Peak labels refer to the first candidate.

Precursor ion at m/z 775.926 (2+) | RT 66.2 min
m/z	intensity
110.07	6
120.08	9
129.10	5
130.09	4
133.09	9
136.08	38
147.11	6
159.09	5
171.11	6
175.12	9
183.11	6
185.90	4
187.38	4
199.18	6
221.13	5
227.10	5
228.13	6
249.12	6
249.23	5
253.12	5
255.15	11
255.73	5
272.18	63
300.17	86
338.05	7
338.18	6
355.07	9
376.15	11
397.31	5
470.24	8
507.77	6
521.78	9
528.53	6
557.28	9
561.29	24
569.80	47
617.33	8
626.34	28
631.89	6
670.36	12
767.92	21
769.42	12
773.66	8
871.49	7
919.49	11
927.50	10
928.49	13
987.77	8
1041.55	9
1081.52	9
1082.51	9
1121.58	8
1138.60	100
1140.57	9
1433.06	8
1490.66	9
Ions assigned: 110.07 immonium H | 159.09 immonium W | 175.12 y1 | 272.18 a2 | 300.17 b2 | 338.18 internal LSH | 470.24 y4 | 557.28 y5 | 561.29 y11-NH3(2+) | 569.80 y11(2+) | 617.33 y12-H2O(2+) | 626.34 y12(2+) | 670.36 y6 | 769.42 y7 | 927.50 y9 | 1041.55 y10 | 1121.58 y11-NH3 | 1138.60 y11
Proposed peptide: WLLPNGTVLSHASR - 0.99
Bonds covered: 9 of 13
Source protein: Leucine-rich repeat-containing protein 4 (LRRC4, Q9HBW1)
Position in protein: 384-397
Protein's organism: Homo sapiens
Precursor neutral mass: 1549.837 Da

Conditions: Species of origin: Homo sapiens. Cleaved with trypsin. Fragmentation method: HCD.